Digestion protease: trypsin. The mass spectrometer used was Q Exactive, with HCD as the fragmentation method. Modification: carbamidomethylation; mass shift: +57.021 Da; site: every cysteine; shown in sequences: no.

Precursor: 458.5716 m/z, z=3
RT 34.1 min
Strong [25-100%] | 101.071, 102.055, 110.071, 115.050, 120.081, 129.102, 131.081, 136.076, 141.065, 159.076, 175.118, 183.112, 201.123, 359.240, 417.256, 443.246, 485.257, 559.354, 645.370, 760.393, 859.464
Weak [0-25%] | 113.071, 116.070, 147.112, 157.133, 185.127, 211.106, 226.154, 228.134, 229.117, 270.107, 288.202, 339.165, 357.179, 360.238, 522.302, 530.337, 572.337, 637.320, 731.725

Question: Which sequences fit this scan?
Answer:
* GTEVQVDDIK(+114.04)R: confident, 99%

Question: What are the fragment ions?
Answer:
101.071	Imm-Q
102.055	Imm-E
131.081	a2
141.065	b2-18
159.076	b2
175.118	y1
270.107	b3-18
339.165	internal-EVQ-18
357.179	internal-EVQ
417.256	y2
485.257	y7-18^2
530.337	y3
645.370	y4
760.393	y5
859.464	y6

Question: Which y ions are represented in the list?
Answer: y1, y2, y3, y4, y5 and y6.

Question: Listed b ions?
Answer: b2.

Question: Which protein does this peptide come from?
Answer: RuvB-like 2 (Ruvbl2, Q9WTM5), residues 418 to 428.

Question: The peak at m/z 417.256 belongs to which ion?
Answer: That's y2 at m/z 417.256, in other words the last 2 residues (KR), charge 1+.